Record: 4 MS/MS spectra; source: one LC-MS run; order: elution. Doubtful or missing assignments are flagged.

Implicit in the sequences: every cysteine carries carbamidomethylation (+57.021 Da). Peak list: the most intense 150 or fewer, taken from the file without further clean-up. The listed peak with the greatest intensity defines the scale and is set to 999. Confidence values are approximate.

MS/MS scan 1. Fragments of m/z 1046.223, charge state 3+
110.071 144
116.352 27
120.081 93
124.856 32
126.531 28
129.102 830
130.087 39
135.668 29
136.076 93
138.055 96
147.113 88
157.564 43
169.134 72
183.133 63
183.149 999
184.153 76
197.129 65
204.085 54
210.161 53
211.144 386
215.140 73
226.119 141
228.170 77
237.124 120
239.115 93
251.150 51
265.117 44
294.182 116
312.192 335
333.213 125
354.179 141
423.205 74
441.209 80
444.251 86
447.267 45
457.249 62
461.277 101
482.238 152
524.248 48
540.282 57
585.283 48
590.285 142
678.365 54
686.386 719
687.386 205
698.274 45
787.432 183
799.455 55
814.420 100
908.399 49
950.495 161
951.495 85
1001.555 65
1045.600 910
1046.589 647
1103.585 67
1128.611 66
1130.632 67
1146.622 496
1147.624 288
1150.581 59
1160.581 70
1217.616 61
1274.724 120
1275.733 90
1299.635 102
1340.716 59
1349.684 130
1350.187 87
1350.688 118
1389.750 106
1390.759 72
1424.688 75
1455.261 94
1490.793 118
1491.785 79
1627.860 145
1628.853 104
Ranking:
- KVPITYDNGFLFIHTDKPVYTPQQSVK as its M+1 isotope (98%)
Elemental formula: C147H223N35O41
Calculated mass: 3134.6441 Da
Backbone bonds with an ion: 14 of 26
Precursor neutral mass: 3135.647 Da (M+1 peak)
Order not shown by the fragments: K1-V2, P3-I4, T5-Y6, D7-I13, P18-V19, P22-Q23, S25-V26
Peaks accounted for: y1 at 147.113 | y3 at 333.213 | y4 at 461.277 | y6 at 686.386 | y7 at 787.432 | y8 at 950.495 | y10 at 1146.622 | y11 at 1274.724 | y12 at 1389.750 | y13 at 1490.793 | y14 at 1627.860 | y14++ at 814.420 | y21++ at 1217.616 | y23++ at 1349.684 | b2 at 228.170 | y1-H2O at 129.102 | y1-NH3 at 130.087 | y4-NH3 at 444.251 | y10-H2O at 1128.611 | b2-H2O at 210.161 | b2-NH3 at 211.144 | b8-H2O++ at 457.249 | int VP-CO at 169.134 | int VP at 197.129 | int IT at 215.140 | int PQ at 226.119 | int TY-CO at 237.124 | int HT at 239.115 | int IH at 251.150 | int TY at 265.117 | int PIT-H2O at 294.182 | int PIT at 312.192 | int PQQ at 354.179 | int PQQS at 441.209 | int HTDK at 482.238 | int PQQSV at 540.282 | int PITYD at 590.285 | immonium H at 110.071 | immonium F at 120.081 | immonium Y at 136.076 | y6 isotope at 687.386 | y8 isotope at 951.495 | y10 isotope at 1147.624 | y11 isotope at 1275.733 | y23++ isotope at 1350.187 | y23++ 2nd isotope at 1350.688 | y12 isotope at 1390.759 | y13 isotope at 1491.785 | y14 isotope at 1628.853

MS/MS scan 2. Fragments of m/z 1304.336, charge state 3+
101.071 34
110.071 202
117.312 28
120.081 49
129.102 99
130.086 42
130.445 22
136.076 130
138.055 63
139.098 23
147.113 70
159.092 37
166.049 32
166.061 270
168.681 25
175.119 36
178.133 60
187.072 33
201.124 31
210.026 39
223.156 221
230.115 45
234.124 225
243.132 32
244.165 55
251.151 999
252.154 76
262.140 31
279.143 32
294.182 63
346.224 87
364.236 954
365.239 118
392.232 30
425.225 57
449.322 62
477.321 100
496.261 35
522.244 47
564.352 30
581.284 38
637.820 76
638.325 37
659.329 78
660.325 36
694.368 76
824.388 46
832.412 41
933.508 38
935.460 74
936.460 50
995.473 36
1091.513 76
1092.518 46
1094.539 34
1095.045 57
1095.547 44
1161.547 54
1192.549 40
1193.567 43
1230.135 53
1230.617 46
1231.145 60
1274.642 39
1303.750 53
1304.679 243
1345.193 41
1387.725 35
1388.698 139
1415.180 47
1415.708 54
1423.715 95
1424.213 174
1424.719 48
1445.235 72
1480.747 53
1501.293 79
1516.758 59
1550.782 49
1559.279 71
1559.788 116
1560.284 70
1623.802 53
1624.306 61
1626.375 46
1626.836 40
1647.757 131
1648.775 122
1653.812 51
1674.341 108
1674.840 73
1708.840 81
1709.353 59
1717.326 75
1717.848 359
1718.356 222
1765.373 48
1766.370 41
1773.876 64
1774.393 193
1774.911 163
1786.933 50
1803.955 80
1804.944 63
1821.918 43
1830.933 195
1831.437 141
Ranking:
- IHLISTQ[Deamidated]SAIPYALRIQLEDWNGRTSTADYAMFK (70%)
- IHLISTQSAIPYALRIQ[Deamidated]LEDWNGRTSTADYAMFK (10%)
Precursor neutral mass: 3909.986 Da
Peaks accounted for (best match): y1 at 147.113 | y2 at 294.182 | y3 at 425.225 | y4 at 496.261 | y5 at 659.329 | y14 at 1647.757 | y14++ at 824.388 | y24++ at 1423.715 | y27++ at 1559.279 | y28++ at 1623.802 | y29++ at 1674.341 | y30++ at 1717.848 | y31++ at 1774.393 | y32++ at 1830.933 | b2 at 251.151 | b3 at 364.236 | b4 at 477.321 | b5 at 564.352 | b29++ at 1626.836 | y1-H2O at 129.102 | y1-NH3 at 130.086 | y24-NH3++ at 1415.180 | y27-NH3++ at 1550.782 | y30-H2O++ at 1708.840 | y31-H2O++ at 1765.373 | y32-H2O++ at 1821.918 | b3-H2O at 346.224 | a2 at 223.156 | a4 at 449.322 | int AD at 187.072 | int IS at 201.124 | immonium Q at 101.071 | immonium H at 110.071 | immonium F at 120.081 | immonium Y at 136.076 | immonium W at 159.092 | b2 isotope at 252.154 | b3 isotope at 365.239 | y24++ isotope at 1424.213 | y24++ 2nd isotope at 1424.719 | y27++ isotope at 1559.788 | y27++ 2nd isotope at 1560.284 | y28++ isotope at 1624.306 | y14 isotope at 1648.775 | y29++ isotope at 1674.840 | y30-H2O++ isotope at 1709.353 | y30++ isotope at 1718.356 | y32++ isotope at 1831.437

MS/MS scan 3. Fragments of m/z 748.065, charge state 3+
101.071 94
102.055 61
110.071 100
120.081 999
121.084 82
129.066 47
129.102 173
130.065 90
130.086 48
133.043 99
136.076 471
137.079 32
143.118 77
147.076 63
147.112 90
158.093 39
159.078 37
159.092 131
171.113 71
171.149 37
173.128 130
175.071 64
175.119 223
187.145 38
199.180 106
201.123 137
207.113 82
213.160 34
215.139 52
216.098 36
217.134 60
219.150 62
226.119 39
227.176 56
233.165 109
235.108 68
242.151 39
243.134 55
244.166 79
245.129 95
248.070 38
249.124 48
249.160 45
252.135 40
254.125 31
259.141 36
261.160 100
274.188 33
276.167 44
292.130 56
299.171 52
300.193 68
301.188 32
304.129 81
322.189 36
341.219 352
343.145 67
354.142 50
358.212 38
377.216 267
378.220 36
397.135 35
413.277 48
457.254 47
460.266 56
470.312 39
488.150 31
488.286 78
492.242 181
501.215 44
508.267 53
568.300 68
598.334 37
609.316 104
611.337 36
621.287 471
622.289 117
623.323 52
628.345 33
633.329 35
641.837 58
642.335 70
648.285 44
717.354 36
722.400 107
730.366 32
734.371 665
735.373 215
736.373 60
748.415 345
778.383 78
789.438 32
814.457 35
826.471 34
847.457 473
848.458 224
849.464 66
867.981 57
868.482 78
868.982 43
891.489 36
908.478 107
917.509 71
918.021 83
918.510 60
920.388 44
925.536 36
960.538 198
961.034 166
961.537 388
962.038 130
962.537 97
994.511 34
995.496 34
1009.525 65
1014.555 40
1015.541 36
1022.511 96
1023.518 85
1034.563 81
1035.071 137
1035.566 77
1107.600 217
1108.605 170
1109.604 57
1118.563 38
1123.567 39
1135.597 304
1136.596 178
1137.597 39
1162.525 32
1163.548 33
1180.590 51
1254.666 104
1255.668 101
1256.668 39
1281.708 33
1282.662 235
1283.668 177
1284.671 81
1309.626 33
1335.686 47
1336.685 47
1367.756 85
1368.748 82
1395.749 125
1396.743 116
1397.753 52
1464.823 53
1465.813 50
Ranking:
- SSFSVNRPFLFLILEDTTR (99%)
Elemental formula: C103H160N26O30
Calculated mass: 2241.1794 Da
Backbone bonds with an ion: 15 of 18
Precursor neutral mass: 2241.173 Da
Order not shown by the fragments: F3-S4, N6-R7
Peaks accounted for: y1 at 175.119 | y2 at 276.167 | y3 at 377.216 | y4 at 492.242 | y5 at 621.287 | y6 at 734.371 | y7 at 847.457 | y8 at 960.538 | y9 at 1107.600 | y11 at 1367.756 | y12 at 1464.823 | y14++ at 867.981 | y15++ at 917.509 | y17++ at 1034.563 | b2 at 175.071 | b7 at 778.383 | b9 at 1022.511 | b10 at 1135.597 | b10++ at 568.300 | b11 at 1282.662 | b11++ at 641.837 | b12 at 1395.749 | y1-NH3 at 158.093 | y2-NH3 at 259.141 | y6-NH3 at 717.354 | b3-H2O at 304.129 | b10-NH3 at 1118.563 | b11-NH3++ at 633.329 | a2 at 147.076 | a9 at 994.511 | a11 at 1254.666 | int LI-CO at 199.180 | int SF-CO at 207.113 | int LE-CO at 215.139 | int PF-CO at 217.134 | int LI at 227.176 | int FL-CO at 233.165 | int SF at 235.108 | int LE at 243.134 | int PF at 245.129 | int FL at 261.160 | int PFL at 358.212 | int SVNR at 457.254 | immonium E at 102.055 | immonium F at 120.081 | immonium F isotope at 121.084 | y3 isotope at 378.220 | y5 isotope at 622.289 | b11++ isotope at 642.335 | y6 isotope at 735.373 | y6 2nd isotope at 736.373 | y7 isotope at 848.458 | y7 2nd isotope at 849.464 | y14++ isotope at 868.482 | y14++ 2nd isotope at 868.982 | b9 isotope at 1023.518 | y17++ isotope at 1035.071 | y17++ 2nd isotope at 1035.566 | y9 isotope at 1108.605 | y9 2nd isotope at 1109.604 | b10 isotope at 1136.596 | b10 2nd isotope at 1137.597 | a11 isotope at 1255.668 | a11 2nd isotope at 1256.668 | b11 isotope at 1283.668 | b11 2nd isotope at 1284.671 | y11 isotope at 1368.748 | b12 isotope at 1396.743 | b12 2nd isotope at 1397.753

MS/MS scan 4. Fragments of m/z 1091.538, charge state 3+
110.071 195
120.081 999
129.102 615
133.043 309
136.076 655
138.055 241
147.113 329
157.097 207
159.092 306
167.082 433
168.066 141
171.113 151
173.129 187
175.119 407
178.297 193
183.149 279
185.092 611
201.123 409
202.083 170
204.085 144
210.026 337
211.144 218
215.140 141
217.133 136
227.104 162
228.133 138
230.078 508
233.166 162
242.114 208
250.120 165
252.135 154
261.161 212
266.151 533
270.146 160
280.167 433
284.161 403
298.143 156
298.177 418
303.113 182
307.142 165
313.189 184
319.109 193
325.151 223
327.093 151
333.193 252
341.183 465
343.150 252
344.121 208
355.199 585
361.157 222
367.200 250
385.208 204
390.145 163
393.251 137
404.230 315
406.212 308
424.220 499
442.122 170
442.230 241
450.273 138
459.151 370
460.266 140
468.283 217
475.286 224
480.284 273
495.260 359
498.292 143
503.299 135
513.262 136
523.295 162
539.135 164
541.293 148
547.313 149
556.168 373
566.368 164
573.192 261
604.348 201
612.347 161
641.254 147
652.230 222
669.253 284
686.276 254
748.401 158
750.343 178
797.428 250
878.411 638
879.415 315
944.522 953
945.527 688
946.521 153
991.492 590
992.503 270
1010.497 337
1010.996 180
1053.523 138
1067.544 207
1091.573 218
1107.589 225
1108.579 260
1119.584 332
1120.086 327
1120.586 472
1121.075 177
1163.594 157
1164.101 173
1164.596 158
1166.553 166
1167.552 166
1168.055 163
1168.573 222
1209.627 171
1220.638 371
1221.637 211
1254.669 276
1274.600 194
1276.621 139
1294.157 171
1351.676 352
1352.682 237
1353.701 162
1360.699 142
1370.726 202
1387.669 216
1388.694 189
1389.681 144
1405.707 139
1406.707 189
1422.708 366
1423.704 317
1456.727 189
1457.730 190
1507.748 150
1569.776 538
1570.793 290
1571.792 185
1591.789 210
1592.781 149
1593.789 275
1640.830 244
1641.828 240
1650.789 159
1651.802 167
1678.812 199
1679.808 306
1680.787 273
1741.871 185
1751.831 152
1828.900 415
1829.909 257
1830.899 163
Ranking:
- NDNDNIFLSPLSISTAFAMTKLGACDNTLK as its M+1 isotope (99%)
Elemental formula: C141H227N37O48S2
Calculated mass: 3270.5901 Da
Backbone bonds with an ion: 19 of 29
Precursor neutral mass: 3271.592 Da (M+1 peak)
Order not shown by the fragments: N1-D2, F7-L8, S9-I13, G23-A24, C25-D26, N27-L29
Peaks accounted for: y1 at 147.113 | y4 at 475.286 | y6 at 750.343 | y8 at 878.411 | y9 at 991.492 | y10 at 1119.584 | y11 at 1220.638 | y12 at 1351.676 | y13 at 1422.708 | y14 at 1569.776 | y15 at 1640.830 | y16 at 1741.871 | y17 at 1828.900 | y22++ at 1163.594 | b2 at 230.078 | b3 at 344.121 | b4 at 459.151 | b5 at 573.192 | b6 at 686.276 | y1-H2O at 129.102 | y13-NH3 at 1405.707 | b3-NH3 at 327.093 | b4-NH3 at 442.122 | b5-NH3 at 556.168 | b6-NH3 at 669.253 | a2 at 202.083 | int LSP-H2O at 280.167 | int LSP at 298.177 | int SPLS at 385.208 | int PLSIS at 498.292 | immonium F at 120.081 | immonium C(cam) at 133.043 | y8 isotope at 879.415 | y9 isotope at 992.503 | y10 isotope at 1120.586 | y22++ isotope at 1164.101 | y22++ 2nd isotope at 1164.596 | y11 isotope at 1221.637 | y12 isotope at 1352.682 | y13-NH3 isotope at 1406.707 | y13 isotope at 1423.704 | y14 isotope at 1570.793 | y14 2nd isotope at 1571.792 | y15 isotope at 1641.828 | y17 isotope at 1829.909 | y17 2nd isotope at 1830.899

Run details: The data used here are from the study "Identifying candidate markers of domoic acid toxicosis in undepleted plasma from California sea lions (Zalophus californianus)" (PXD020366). The sample material stems from Zalophus californianus. Plasma diluted, reduced (DTT), alkylated (chloroacetamide), LysC/trypsin digested, C18 spin-column cleanup; nanoLC C18 65 min gradient on Orbitrap Fusion Lumos, positive mode, data-dependent HCD, high-resolution MS1 and MS2, label-free MS1 quantification. Conditions of this sample: material: plasma, undepleted. For digestion, trypsin was used. The peptides were measured on Orbitrap Fusion Lumos.